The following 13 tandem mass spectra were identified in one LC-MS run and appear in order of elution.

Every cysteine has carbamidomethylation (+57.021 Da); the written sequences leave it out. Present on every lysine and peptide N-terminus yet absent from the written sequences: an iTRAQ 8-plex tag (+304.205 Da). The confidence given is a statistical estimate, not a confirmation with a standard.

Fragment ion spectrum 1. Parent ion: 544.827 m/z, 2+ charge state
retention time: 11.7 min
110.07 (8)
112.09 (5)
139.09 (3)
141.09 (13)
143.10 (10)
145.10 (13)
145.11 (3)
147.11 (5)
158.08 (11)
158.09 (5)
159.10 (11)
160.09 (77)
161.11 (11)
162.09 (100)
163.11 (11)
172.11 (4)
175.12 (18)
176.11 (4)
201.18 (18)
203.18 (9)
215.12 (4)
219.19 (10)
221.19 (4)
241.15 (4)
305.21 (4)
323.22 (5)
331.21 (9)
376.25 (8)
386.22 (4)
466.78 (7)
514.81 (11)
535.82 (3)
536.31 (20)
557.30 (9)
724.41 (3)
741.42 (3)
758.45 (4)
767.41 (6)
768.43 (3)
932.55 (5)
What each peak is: Imm-R-NH3 = 112.09, y1-NH3 = 158.09, y1 = 175.12, y3 = 331.21, b1 = 376.25, precursor-H2O²⁺ = 535.82, precursor-NH3²⁺ = 536.31, y5 = 557.30, b4-NH3 = 741.42, b4 = 758.45
Peptide matches:
  ARPEVGR | very likely
Residues the ladder does not order: P3-E4, V5-G6

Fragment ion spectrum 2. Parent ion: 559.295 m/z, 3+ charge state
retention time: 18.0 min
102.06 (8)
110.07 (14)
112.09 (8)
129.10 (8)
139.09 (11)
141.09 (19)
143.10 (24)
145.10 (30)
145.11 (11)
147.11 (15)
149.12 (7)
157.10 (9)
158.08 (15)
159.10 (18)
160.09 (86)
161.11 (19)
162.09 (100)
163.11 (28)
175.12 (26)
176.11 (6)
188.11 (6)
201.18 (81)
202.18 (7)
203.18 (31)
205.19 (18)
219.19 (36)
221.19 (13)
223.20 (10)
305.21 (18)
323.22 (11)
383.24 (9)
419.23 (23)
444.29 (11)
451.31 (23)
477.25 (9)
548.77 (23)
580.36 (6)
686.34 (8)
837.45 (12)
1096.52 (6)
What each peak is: Imm-E = 102.06, Imm-R-NH3 = 112.09, tag ion = 305.21, b4²⁺ = 419.23, y1 = 451.31, b7²⁺ = 548.77, y2 = 580.36, b4 = 837.45, b7 = 1096.52
Peptide matches:
  RFNDGSDEK | very likely
Residues the ladder does not order: R1-D4, G5-D7

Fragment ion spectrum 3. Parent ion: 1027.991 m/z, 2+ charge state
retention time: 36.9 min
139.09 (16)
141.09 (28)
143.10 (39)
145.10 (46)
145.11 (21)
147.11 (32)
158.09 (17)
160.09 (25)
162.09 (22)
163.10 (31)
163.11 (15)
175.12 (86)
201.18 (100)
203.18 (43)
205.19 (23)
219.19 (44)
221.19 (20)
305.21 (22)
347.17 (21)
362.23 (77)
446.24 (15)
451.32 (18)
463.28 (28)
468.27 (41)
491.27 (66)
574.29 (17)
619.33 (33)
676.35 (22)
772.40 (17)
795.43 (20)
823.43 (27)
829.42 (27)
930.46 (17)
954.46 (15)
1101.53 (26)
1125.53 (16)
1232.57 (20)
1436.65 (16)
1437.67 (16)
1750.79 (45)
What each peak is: y1-NH3 = 158.09, y1 = 175.12, y3 = 347.17, b1 = 362.23, y4 = 446.24, a2 = 463.28, b2 = 491.27, y6 = 574.29, b3 = 619.33, b4 = 676.35, y8 = 772.40, a5 = 795.43, b5 = 823.43, y9 = 829.42, y10 = 930.46, b6 = 954.46, y12 = 1101.53, b8 = 1125.53, y13 = 1232.57, y15 = 1436.65
Peptide matches:
  GEQGFMGNTGPTGAVGDR | near certain
Residues the ladder does not order: G7-N8, P11-T12, G13-A14, G16-D17

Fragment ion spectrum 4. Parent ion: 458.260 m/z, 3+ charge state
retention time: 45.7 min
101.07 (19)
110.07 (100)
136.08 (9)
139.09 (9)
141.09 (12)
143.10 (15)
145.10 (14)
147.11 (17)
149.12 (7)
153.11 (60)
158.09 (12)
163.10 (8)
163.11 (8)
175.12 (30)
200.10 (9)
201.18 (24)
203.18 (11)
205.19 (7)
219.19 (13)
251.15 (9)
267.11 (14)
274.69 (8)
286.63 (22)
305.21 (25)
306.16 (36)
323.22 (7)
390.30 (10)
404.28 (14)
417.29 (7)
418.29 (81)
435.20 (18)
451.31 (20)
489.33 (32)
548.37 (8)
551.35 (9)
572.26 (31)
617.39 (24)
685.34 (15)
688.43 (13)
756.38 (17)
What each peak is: Imm-Q = 101.07, Imm-H = 110.07, y1-NH3 = 158.09, y1 = 175.12, internal AQ = 200.10, internal LH = 251.15, internal HE = 267.11, y4²⁺ = 286.63, y2 = 306.16, a1 = 390.30, b1 = 418.29, y3 = 435.20, b2 = 489.33, y4 = 572.26, b3 = 617.39, y5 = 685.34, b4 = 688.43, y6 = 756.38
Peptide matches:
  LAQALHEMR | near certain
Residues the ladder does not order: none

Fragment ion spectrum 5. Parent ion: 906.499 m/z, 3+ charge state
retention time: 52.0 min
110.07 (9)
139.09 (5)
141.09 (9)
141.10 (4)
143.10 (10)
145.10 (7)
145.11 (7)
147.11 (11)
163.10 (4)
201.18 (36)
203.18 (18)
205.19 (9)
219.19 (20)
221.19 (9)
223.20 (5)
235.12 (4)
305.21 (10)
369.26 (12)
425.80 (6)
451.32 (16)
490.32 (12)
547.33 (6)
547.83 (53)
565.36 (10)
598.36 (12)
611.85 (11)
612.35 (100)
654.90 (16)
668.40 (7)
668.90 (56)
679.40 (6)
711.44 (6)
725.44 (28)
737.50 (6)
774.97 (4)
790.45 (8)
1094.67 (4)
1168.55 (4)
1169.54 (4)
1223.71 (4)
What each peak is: tag ion = 305.21, b1²⁺ = 369.26, b2²⁺ = 425.80, y1 = 451.32, b3²⁺ = 490.32, b4²⁺ = 547.83, y2 = 565.36, b5²⁺ = 612.35, b6²⁺ = 668.90, y3 = 679.40, b7²⁺ = 725.44, b1 = 737.50, b8²⁺ = 774.97, b4 = 1094.67, y7 = 1168.55, b5 = 1223.71
Peptide matches:
  KLEDEILVMDDQNNK at M+1 | very likely
Residues the ladder does not order: M9-Q12

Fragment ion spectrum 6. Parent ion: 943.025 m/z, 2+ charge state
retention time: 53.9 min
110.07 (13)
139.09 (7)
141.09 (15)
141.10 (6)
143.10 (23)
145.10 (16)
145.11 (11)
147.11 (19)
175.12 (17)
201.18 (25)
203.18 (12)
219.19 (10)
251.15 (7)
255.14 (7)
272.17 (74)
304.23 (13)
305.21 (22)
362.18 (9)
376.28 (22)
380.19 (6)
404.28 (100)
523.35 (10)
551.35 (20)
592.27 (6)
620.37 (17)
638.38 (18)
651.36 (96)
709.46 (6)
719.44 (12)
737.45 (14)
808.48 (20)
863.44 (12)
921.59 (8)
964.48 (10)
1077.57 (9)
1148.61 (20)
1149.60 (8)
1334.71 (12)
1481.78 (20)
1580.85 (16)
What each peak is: Imm-H = 110.07, y1 = 175.12, internal HL = 251.15, y2-NH3 = 255.14, y2 = 272.17, internal HLE-H2O = 362.18, a1 = 376.28, internal HLE = 380.19, b1 = 404.28, a2 = 523.35, b2 = 551.35, internal PDHLE = 592.27, b3-H2O = 620.37, b3 = 638.38, y5 = 651.36, a4 = 709.46, b4-H2O = 719.44, b4 = 737.45, b5 = 808.48, y7 = 863.44, y8 = 964.48, y9 = 1077.57, y10 = 1148.61, y12 = 1334.71, y13 = 1481.78
Peptide matches:
  VFSVAITPDHLEPR | near certain
Residues the ladder does not order: P8-D9, H10-E12

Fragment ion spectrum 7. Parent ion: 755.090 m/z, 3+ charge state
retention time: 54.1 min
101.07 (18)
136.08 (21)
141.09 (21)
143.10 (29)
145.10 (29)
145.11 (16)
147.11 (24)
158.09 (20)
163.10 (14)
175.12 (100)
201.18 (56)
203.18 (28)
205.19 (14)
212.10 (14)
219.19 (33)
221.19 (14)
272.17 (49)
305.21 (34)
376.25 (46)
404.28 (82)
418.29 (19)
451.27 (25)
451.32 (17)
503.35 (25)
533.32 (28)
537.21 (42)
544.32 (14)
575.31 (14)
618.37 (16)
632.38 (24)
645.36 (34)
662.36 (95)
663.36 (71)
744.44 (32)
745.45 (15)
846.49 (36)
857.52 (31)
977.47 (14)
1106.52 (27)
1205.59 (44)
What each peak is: Imm-Q = 101.07, y1-NH3 = 158.09, y1 = 175.12, b1 = 404.28, b2 = 503.35, y4 = 544.32, y5 = 645.36, y6 = 744.44, y7 = 857.52
Peptide matches:
  VVGSSGTQEASVLVTIQQR | very likely
Residues the ladder does not order: G3-V12, I16-Q18

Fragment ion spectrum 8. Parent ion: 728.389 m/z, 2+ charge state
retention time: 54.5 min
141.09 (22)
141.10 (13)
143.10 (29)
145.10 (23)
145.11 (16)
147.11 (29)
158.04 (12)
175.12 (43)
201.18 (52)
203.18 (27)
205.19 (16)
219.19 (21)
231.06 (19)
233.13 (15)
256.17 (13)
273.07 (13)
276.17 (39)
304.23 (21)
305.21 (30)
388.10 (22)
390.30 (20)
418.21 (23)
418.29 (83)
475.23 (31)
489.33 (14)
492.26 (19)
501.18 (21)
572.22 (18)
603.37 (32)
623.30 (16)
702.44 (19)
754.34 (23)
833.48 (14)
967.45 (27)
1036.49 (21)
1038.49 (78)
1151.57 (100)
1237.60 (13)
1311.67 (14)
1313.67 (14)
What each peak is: y1 = 175.12, a1 = 390.30, y3-NH3 = 418.21, b1 = 418.29, y4-NH3 = 475.23, b2 = 489.33, y4 = 492.26, b3 = 603.37, y5 = 623.30, b4 = 702.44, y6 = 754.34, b5 = 833.48, y8 = 967.45, y9 = 1038.49
Peptide matches:
  LANVMMGPYR | near certain
Residues the ladder does not order: G7-Y9

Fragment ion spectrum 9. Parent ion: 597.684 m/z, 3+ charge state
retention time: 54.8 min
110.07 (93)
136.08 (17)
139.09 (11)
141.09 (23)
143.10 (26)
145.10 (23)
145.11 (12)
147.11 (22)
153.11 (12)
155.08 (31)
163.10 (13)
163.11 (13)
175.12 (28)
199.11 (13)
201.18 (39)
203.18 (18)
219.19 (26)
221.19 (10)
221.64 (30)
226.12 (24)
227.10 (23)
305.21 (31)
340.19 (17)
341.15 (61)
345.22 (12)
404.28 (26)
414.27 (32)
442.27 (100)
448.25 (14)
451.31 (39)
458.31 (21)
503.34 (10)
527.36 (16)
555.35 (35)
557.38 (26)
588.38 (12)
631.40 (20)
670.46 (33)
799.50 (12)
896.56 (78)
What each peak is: Imm-H = 110.07, internal PG = 155.08, y1 = 175.12, internal PE-CO = 199.11, b1²⁺ = 221.64, internal PGA = 226.12, internal PE = 227.10, internal PEL = 340.19, internal PGAD = 341.15, y3 = 345.22, a1 = 414.27, b1 = 442.27, b6²⁺ = 448.25, y4 = 458.31, a2 = 527.36, b2 = 555.35, y5 = 557.38, y6 = 670.46, y7 = 799.50, y8 = 896.56
Peptide matches:
  HLPGADPELVLLGR | near certain
Residues the ladder does not order: P3-D6, L12-G13

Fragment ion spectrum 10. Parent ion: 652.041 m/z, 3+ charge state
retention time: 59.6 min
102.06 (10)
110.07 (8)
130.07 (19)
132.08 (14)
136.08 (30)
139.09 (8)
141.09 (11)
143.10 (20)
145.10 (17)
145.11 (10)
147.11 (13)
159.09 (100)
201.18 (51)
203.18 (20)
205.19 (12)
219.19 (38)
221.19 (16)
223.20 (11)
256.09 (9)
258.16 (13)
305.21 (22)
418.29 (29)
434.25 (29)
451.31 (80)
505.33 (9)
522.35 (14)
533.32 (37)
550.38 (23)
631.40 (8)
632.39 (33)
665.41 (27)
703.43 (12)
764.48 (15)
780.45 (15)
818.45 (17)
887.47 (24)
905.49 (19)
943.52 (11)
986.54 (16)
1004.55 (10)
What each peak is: Imm-E = 102.06, Imm-W = 159.09, tag ion = 305.21, b1 = 434.25, y1 = 451.31, b2 = 533.32, y2 = 550.38, b3 = 632.39, y3 = 665.41, b4 = 703.43, y4 = 764.48, b5 = 818.45, b6-H2O = 887.47, b6 = 905.49, b7-H2O = 986.54, b7 = 1004.55
Peptide matches:
  EVVADSVWVDVK | near certain
Residues the ladder does not order: none

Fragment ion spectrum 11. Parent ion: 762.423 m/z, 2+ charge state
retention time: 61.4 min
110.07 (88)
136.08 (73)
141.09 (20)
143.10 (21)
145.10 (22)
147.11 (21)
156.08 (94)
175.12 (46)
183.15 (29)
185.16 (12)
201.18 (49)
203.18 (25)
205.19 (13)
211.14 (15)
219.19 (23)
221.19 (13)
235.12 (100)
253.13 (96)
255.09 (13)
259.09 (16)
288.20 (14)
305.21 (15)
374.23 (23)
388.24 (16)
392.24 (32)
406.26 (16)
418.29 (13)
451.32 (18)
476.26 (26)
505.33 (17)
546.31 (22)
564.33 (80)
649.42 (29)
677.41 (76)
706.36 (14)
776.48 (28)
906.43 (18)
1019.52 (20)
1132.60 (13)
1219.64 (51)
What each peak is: y1 = 175.12, y2 = 288.20, b1 = 392.24, y4 = 476.26, b2 = 505.33, y6 = 706.36, y8 = 906.43, y9 = 1019.52, y10 = 1132.60
Peptide matches:
  SILAETEGMLR | very likely
Residues the ladder does not order: A4-E5, T6-E7, G8-M9

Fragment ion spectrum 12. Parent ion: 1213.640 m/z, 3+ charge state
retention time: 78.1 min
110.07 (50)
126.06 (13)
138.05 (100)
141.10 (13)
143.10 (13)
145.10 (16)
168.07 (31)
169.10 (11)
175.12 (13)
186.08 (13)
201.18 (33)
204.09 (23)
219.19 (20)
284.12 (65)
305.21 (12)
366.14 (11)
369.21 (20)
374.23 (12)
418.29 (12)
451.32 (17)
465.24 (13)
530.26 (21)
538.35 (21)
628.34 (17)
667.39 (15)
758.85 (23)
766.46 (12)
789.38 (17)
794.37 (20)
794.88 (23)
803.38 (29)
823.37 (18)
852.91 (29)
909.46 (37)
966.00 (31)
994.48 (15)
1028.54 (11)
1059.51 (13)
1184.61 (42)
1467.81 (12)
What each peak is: Imm-H = 110.07, y1 = 175.12, tag ion = 305.21, b1 = 465.24, y5 = 628.34, b13-H2O²⁺ = 794.37, b13-NH3²⁺ = 794.88, b13²⁺ = 803.38, b14²⁺ = 852.91, b15²⁺ = 909.46, b16²⁺ = 966.00, b7 = 994.48, y10 = 1184.61
Peptide matches:
  CTATNAAGTTQSHVLLLVQALPQISMPQEVR | very likely
Residues the ladder does not order: T2-A7, G8-H13, L17-L21, P22-M26, P27-V30

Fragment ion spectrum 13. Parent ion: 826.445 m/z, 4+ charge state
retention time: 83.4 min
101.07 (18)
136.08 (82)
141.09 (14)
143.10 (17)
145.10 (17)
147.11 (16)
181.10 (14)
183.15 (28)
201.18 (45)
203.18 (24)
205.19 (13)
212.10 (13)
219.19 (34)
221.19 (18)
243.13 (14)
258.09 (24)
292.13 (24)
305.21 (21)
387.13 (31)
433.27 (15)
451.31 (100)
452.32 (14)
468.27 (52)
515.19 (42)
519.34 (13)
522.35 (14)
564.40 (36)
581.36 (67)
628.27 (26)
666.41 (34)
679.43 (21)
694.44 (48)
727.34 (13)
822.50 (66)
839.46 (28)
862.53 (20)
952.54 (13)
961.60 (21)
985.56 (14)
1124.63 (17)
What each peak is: Imm-Q = 101.07, Imm-Y = 136.08, internal PC = 258.09, internal QY = 292.13, tag ion = 305.21, internal PCE = 387.13, y1 = 451.31, b1 = 468.27, internal PCEQ = 515.19, y2 = 564.40, b2 = 581.36, internal PCEQL = 628.27, y3 = 679.43, b3 = 694.44, internal PCEQLV = 727.34, b4 = 822.50, y4 = 839.46, y5 = 952.54, b5 = 985.56, y7 = 1124.63
Peptide matches:
  YLLQYQEPIPCEQLVTALCDIK | near certain
Residues the ladder does not order: Q6-V15, T16-A17

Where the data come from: Material from Homo sapiens was analysed. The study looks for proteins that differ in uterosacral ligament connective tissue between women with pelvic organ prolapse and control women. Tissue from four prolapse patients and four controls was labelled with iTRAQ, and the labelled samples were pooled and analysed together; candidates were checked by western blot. Recorded for this sample: material: uterosacral ligament connective tissue. Proteins were digested with trypsin. Which instrument? Q Exactive.